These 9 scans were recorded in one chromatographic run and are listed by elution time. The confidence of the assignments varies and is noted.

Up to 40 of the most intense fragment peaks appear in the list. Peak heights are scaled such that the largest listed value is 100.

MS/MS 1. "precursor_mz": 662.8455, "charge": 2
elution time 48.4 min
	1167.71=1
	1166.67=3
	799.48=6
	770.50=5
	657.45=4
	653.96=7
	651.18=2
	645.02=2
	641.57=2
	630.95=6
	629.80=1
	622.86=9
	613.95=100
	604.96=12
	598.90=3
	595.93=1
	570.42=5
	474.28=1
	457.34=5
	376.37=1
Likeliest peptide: [TMT6plex]-ASS[Phospho]LPGSLQR
Reliability: about even, 40%
Alternative assignments: [TMT6plex]-AS[Phospho]SLPGSLQR (less likely, 15%); something else (about even, 45%)
Same sequence; the site is what is uncertain.
Ion assignments (best match): 457.34 [b3-H3PO4], 570.42 [b4-H3PO4], 613.95 [precursor-H3PO4 2+], 653.96 [precursor-H2O 2+], 657.45 [y6], 770.50 [y7]

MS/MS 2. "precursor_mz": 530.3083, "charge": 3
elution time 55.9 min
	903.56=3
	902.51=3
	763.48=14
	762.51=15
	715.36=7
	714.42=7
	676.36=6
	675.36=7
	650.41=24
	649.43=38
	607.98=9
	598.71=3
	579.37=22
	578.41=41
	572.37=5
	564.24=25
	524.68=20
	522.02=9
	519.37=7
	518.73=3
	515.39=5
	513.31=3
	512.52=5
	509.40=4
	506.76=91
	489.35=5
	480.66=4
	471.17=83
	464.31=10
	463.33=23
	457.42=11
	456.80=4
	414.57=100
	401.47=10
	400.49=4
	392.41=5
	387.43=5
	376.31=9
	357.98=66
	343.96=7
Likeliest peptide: [TMT6plex]-YSPHLLAN[Deamidated]SK[TMT6plex]
Reliability: almost certain, 99%
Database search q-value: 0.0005
Order taken from the database: Y1-H4
Ion assignments: 357.98 [b4 2+], 376.31 [y1], 414.57 [b5 2+], 463.33 [y2], 464.31 [y2 13C], 471.17 [b6 2+], 506.76 [y7 2+ or b7 2+], 524.68 [precursor-H2O 3+], 564.24 [b8 2+], 578.41 [y3], 649.43 [y4], 714.42 [b4], 762.51 [y5]

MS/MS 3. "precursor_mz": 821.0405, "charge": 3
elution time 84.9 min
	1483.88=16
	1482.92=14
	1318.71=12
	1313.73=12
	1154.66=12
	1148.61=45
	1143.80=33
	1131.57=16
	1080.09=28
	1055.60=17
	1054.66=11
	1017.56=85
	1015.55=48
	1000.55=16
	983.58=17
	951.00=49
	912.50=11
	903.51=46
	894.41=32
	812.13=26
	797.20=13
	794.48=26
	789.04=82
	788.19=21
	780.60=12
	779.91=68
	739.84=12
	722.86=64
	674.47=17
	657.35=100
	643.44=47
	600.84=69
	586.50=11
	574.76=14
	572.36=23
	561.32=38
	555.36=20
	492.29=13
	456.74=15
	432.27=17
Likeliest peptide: [TMT6plex]-HPDFADAC[Carbamidomethyl]GLMNN[Deamidated]NIEEQR
Reliability: more likely than not, 65%
Alternative assignments: [TMT6plex]-HPDFADAC[Carbamidomethyl]GLMNNN[Deamidated]IEEQR (less likely, 35%)
Same sequence; the site is what is uncertain.
Ion assignments (best match): 432.27 [y3], 456.74 [b6 2+], 492.29 [b7 2+], 561.32 [y4], 572.36 [b8 2+], 574.76 [y9 2+], 600.84 [b9 2+], 657.35 [b10 2+], 674.47 [y5], 722.86 [b11 2+], 739.84 [y12 2+], 779.91 [b12 2+], 894.41 [b14 2+], 903.51 [y7], 912.50 [b6], 951.00 [b15 2+], 983.58 [b7], 1000.55 [y8-NH3], 1015.55 [b16 2+], 1017.56 [y8], 1080.09 [b17 2+], 1131.57 [y9-NH3], 1148.61 [y9], 1313.73 [b10], 1318.71 [y11]

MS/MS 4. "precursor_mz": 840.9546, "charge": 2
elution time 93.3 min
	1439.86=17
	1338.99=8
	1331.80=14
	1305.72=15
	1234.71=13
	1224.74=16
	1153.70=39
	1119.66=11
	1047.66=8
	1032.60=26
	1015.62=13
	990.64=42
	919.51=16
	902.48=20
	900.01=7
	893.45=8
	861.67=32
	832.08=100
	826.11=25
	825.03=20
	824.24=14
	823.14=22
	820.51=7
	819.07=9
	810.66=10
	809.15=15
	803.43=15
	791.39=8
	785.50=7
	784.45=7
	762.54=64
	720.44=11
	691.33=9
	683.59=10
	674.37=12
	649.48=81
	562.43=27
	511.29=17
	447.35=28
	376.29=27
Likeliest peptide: QISQAYEVLSDAK[TMT6plex]
Reliability: almost certain, 99%
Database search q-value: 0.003
Order taken from the database: Q1-I2, S3-Q4
Ion assignments: 376.29 [y1], 447.35 [y2], 511.29 [b5-NH3], 562.43 [y3], 649.48 [y4], 674.37 [b6-NH3], 691.33 [b6], 720.44 [y11 2+], 762.54 [y5], 803.43 [b7-NH3], 820.51 [b7], 832.08 [precursor-H2O 2+], 861.67 [y6], 902.48 [b8-NH3], 919.51 [b8], 990.64 [y7], 1015.62 [b9-NH3], 1032.60 [b9], 1119.66 [b10], 1153.70 [y8], 1224.74 [y9], 1234.71 [b11], 1305.72 [b12], 1439.86 [y11]

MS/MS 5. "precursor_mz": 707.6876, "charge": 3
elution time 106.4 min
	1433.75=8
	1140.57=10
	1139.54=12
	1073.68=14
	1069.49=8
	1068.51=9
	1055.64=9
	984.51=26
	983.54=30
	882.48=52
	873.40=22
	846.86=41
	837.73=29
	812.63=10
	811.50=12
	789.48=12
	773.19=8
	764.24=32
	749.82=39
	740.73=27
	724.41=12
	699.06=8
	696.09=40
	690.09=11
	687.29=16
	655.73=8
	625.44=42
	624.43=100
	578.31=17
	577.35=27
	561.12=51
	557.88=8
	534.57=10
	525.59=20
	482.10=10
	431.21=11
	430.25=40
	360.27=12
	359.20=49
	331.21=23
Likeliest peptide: [TMT6plex]-TPPVPDSGSAN[Deamidated]GSFFAPSR
Reliability: about even, 45%
Alternative assignments: something else (about even, 55%)
Ion assignments: 331.21 [b1], 359.20 [y3], 360.27 [y3 13C], 430.25 [y4], 431.21 [y4 13C], 534.57 [b9 2+], 561.12 [b10-H2O 2+], 577.35 [y5], 624.43 [b4], 625.44 [b4 13C], 655.73 [b12 2+], 724.41 [y6], 749.82 [y15 2+], 764.24 [b14-H2O 2+], 773.19 [b14 2+], 811.50 [y7], 837.73 [b15-H2O 2+], 846.86 [b15 2+], 983.54 [y9]

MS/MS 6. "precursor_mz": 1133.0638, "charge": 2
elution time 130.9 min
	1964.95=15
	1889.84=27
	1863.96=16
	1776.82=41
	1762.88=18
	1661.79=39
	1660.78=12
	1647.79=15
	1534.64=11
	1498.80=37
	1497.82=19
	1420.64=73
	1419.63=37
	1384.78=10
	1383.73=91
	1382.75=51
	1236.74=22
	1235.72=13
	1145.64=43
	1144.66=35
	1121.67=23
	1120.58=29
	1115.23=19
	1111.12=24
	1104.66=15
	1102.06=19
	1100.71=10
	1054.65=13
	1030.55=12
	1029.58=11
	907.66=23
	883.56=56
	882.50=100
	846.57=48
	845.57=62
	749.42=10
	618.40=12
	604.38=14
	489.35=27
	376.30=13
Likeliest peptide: [TMT6plex]-ATTTYDFDC[Carbamidomethyl]DN[Deamidated]LELK[TMT6plex]
Reliability: highly likely, 85%
Alternative assignments: something else (less likely, 15%)
Order taken from the database: C9-D10
Ion assignments: 376.30 [y1], 489.35 [y2], 604.38 [b4], 618.40 [y3], 749.42 [b5-H2O], 882.50 [b6], 883.56 [b6 13C], 1029.58 [b7], 1104.66 [y7-NH3], 1121.67 [y7], 1144.66 [b8], 1236.74 [y8], 1383.73 [y9], 1384.78 [y9 13C], 1419.63 [b10], 1498.80 [y10], 1534.64 [b11], 1647.79 [b12], 1661.79 [y11], 1762.88 [y12], 1776.82 [b13], 1863.96 [y13], 1889.84 [b14], 1964.95 [y14]

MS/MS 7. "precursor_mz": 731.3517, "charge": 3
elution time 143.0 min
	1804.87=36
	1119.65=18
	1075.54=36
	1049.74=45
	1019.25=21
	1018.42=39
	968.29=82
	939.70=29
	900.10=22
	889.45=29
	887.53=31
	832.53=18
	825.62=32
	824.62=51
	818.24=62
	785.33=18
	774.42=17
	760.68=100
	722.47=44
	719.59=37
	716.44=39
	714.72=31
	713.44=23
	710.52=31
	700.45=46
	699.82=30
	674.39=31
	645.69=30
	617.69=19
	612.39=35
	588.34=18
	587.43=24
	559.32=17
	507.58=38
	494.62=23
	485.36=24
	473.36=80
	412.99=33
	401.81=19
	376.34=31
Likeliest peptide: [TMT6plex]-DC[Carbamidomethyl]IDVGWWEGELN[Deamidated]GRR
Reliability: about even, 55%
Alternative assignments: something else (about even, 45%)
Ion assignments: 401.81 [y7 2+], 485.36 [y4-H2O], 559.32 [y9 2+], 785.33 [y7-NH3], 832.53 [b5], 889.45 [b6], 1075.54 [b7], 1804.87 [b13]

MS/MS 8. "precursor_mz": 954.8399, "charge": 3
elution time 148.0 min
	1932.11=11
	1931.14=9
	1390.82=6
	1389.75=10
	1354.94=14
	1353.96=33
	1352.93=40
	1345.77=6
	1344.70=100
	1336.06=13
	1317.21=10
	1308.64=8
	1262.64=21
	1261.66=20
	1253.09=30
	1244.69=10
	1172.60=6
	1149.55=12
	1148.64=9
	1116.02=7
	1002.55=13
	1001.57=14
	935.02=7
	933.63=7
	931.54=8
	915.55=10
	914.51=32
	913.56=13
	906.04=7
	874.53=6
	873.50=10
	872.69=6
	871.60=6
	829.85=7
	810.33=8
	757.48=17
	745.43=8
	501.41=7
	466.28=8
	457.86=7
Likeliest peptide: [TMT6plex]-QC[Carbamidomethyl]NLQQFIQQTGAALPPPPRPDR isolated at M+1
Reliability: highly likely, 95%
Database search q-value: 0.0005
Order taken from the database: T11-L15, P16-R23
Ion assignments: 466.28 [y8 2+], 745.43 [b4], 873.50 [b5], 874.53 [b5 13C], 913.56 [y8-H2O], 914.51 [y8-NH3], 915.55 [y8-NH3 13C], 931.54 [y8], 1001.57 [b6], 1116.02 [y20 2+], 1148.64 [b7], 1172.60 [y21 2+], 1244.69 [b8-NH3], 1253.09 [y22 2+], 1261.66 [b8], 1344.70 [y13], 1345.77 [y13 13C], 1389.75 [b9], 1390.82 [b9 13C], 1931.14 [b15], 1932.11 [b15 13C]

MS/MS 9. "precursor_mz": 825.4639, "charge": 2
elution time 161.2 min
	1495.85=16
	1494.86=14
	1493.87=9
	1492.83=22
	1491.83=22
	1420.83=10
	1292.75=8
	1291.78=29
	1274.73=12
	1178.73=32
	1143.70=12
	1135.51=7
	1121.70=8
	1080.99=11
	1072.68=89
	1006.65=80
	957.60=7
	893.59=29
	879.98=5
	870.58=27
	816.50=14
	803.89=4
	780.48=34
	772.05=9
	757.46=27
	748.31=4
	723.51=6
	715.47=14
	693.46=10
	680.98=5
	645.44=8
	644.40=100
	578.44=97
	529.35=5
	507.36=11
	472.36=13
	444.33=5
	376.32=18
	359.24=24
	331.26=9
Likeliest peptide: [TMT6plex]-EIGN[Deamidated]IISDAMK[TMT6plex]
Reliability: almost certain, 99%
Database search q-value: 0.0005
Order taken from the database: none
Ion assignments: 331.26 [a1], 359.24 [b1], 376.32 [y1], 444.33 [a2], 472.36 [b2], 507.36 [y2], 529.35 [b3], 578.44 [y3], 644.40 [b4], 645.44 [b4 13C], 693.46 [y4], 757.46 [b5], 780.48 [y5], 816.50 [precursor-H2O 2+], 870.58 [b6], 893.59 [y6], 957.60 [b7], 1006.65 [y7], 1072.68 [b8], 1121.70 [y8], 1143.70 [b9], 1178.73 [y9], 1274.73 [b10], 1291.78 [y10], 1292.75 [y10 13C]

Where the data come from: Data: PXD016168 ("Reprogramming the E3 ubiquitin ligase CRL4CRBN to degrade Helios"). The sample was prepared from Homo sapiens. The sample: run type: fraction series; strain: Jurkat; material: cells; health: T-cell acute lymphoblastic leukemia cell line; time: 4 hours; tmt channels: vehicle (DMSO) x3, ALV1 1 µM, ALV2 1 µM; fraction: 15. Proteolysis was carried out with trypsin. The spectra come from Orbitrap Fusion Lumos, and fragmentation was by CID. The fragment scans are low resolution (about ±0.5 m/z).